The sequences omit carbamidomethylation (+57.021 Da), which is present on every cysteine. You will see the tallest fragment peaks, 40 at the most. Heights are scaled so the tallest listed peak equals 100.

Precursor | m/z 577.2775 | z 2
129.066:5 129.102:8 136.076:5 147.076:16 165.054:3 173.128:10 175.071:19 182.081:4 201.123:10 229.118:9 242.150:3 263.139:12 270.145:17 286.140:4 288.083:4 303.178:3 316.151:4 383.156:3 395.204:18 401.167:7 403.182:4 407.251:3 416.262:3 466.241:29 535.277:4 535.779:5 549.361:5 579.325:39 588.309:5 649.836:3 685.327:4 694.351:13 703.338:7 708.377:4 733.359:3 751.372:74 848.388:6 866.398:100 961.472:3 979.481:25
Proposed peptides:
1. SSLDGDLAGRY [confident]
Molecular formula: C48H76N14O19; Calculated mass: 1152.5411 Da; Intensity explained: 86%; Bonds covered: 8 of 10; Protein: Creatine kinase B-type (CKB, P12277); Residues: 163-173
Assigned peaks:
* 129.07 = int AG
* 136.08 = Y immonium
* 147.08 = a2
* 173.13 = int SL-CO
* 175.07 = b2
* 182.08 = y1
* 201.12 = int SL
* 229.12 = int LD
* 242.15 = int LAG
* 270.15 = b3-H2O
* 286.14 = int LDG
* 288.08 = int DGD
* 316.15 = int SLD
* 395.20 = y3
* 401.17 = int LDGD
* 403.18 = b4
* 466.24 = y4
* 579.33 = y5
* 694.35 = y6
* 733.36 = y7-H2O
* 751.37 = y7
* 848.39 = y8-H2O
* 866.40 = y8
* 961.47 = y9-H2O
* 979.48 = y9

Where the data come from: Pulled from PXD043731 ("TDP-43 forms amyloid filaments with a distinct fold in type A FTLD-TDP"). Organism(s): Homo sapiens. The study determines cryo-EM structures of assembled TDP-43 filaments from prefrontal cortex of individuals with type A FTLD-TDP. Mass spectrometry of the sarkosyl-insoluble, pronase-treated filament fraction was used to identify post-translational modifications of assembled TDP-43. The two runs are STAGE-tip fractions of chymotryptic digests; there is no control group. The peptides come from proteins digested with chymotrypsin. For these measurements the instrument was Orbitrap Eclipse and fragmentation was done by HCD.